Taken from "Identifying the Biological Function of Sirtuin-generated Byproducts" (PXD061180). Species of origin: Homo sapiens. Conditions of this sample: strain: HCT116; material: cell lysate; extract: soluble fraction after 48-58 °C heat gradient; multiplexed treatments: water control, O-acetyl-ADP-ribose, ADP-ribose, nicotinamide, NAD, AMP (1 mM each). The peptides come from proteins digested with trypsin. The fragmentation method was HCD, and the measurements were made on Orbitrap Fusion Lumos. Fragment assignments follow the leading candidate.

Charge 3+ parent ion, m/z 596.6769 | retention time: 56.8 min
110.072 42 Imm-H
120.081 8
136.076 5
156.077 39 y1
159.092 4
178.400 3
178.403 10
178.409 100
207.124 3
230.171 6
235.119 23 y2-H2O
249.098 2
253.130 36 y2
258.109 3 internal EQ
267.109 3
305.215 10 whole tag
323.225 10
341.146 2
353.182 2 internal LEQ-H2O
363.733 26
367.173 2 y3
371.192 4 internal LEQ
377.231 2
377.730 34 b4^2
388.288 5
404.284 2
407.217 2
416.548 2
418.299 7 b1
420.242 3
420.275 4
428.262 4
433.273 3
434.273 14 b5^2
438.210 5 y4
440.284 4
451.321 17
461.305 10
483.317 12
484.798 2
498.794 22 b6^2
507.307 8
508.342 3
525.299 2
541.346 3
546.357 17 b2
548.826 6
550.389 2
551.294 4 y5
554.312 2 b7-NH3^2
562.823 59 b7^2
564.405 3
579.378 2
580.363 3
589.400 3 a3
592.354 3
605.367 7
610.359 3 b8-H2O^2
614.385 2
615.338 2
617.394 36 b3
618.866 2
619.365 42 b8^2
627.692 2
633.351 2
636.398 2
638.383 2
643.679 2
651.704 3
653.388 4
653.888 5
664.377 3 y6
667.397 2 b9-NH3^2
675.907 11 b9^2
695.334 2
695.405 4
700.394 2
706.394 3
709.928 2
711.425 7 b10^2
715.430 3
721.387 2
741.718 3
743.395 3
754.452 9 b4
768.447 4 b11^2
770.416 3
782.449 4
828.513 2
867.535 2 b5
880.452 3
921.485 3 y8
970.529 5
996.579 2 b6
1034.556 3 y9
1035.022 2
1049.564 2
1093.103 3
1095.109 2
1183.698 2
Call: (tmtpro)-LQAHLEQLLANPH
How sure: 99%
Other candidates: -
Precursor mass error: +4.1 ppm | Bonds covered: 12 of 12 | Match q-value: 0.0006 | Species: Homo sapiens | Observed mass: 1787.009 Da | Specificity: one end was not made by the enzyme | Order not fixed by the main ion series: none